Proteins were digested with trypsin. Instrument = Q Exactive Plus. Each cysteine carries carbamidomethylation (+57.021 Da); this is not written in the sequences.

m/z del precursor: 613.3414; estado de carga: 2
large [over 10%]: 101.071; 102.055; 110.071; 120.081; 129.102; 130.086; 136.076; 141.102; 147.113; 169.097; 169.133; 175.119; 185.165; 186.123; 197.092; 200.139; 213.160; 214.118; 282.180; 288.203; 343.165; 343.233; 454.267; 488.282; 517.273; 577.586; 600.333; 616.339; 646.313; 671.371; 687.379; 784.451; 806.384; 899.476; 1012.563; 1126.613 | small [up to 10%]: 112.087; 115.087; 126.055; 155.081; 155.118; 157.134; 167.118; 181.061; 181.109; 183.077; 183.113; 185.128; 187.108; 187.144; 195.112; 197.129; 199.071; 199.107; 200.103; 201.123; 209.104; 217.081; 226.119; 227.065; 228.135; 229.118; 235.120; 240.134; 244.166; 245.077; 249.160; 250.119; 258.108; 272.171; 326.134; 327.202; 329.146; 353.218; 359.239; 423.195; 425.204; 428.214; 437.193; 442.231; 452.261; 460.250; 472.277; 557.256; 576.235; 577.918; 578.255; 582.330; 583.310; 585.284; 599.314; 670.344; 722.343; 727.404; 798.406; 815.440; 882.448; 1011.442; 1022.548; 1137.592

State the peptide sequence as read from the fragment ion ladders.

The neutral mass calculated from the precursor m/z 613.3414 and charge 2+ is 1224.668 Da.

y series from the C-terminal end, starting value H2O + H+ (19.018):
y1 147.113: +128.095 = K
y3 343.233: +196.120 = possibly P + V
y4 472.277: +129.044 = E
y5 600.333: +128.056 = Q
y6 671.371: +71.038 = A
y7 784.451: +113.080 = L/I
y8 899.476: +115.025 = D
y9 1012.563: +113.087 = L/I
y10 1126.613: +114.050 = N
Whole peptide (MH+) minus the last y ion: 99.06 = V

b ladder, read from the N-terminal end, beginning with a proton (1.007):
b2 214.118: +213.111 = possibly G + R, or N + V
b3 327.202: +113.084 = L/I
b4 442.231: +115.029 = D

Partial sequence: VNLDLAQE[gap 196.120]K. Any L could be I.

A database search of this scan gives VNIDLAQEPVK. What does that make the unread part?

- PV: calculated 196.121, observed 196.120
The peptide's calculated mass is 1224.671 Da.

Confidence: 0.99
Assigned peaks:
- imm. Q, 101.071
- imm. E, 102.055
- y1-H2O, 129.102
- y1-NH3, 130.086
- y1, 147.113
- internal-LA-CO, 157.134
- internal-PV-CO, 169.133
- internal-LA, 185.128
- a2, 186.123
- b2-NH3, 197.092
- internal-PV, 197.129
- internal-AQ, 200.103
- internal-NI-CO, 200.139
- internal-ID-CO, 201.123
- b2, 214.118
- internal-NI, 228.135
- internal-ID, 229.118
- internal-QE, 258.108
- b3, 327.202
- internal-AQE, 329.146
- y3, 343.233
- b4-NH3, 425.204
- internal-DLAQ, 428.214
- b4, 442.231
- y4-H2O, 454.267
- y4, 472.277
- y5-H2O, 582.330
- y5-NH3, 583.310
- y5, 600.333
- y6, 671.371
- y7, 784.451
- y8-NH3, 882.448
- y8, 899.476
- y9, 1012.563
- y10, 1126.613